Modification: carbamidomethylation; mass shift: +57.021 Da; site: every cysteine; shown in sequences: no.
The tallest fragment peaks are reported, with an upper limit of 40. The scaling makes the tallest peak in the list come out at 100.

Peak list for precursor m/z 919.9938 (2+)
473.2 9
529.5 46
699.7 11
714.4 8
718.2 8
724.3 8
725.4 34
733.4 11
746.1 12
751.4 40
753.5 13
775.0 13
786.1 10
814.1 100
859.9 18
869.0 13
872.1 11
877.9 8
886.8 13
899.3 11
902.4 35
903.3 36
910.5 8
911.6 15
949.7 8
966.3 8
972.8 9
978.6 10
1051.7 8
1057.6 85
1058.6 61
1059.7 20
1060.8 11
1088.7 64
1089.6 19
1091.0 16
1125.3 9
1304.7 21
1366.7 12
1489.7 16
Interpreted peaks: 473.2 is y4, 733.4 is b7-H2O, 751.4 is b7, 814.1 is y14++, 910.5 is p-H2O++, 1088.7 is y9, 1089.6 is y9 13C, 1304.7 is y11, 1366.7 is b12, 1489.7 is y13
Rank 1: VIHGQTDPEYLLLGQR
Estimated confidence: 90%
Molecular formula: C82H131N23O25
Calculated monoisotopic mass: 1837.9686 Da
Precursor mass error: +2.4 ppm
Explained intensity: 35%
Cleavages seen: 5 of 15
Observed mass: 1837.973 Da

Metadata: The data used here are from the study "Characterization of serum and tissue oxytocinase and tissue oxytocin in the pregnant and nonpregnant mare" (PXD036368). Sample: Equus caballus. The sample was digested using trypsin. The experiment used Orbitrap Fusion as its mass spectrometer. The fragment scans are low resolution (about ±0.5 m/z).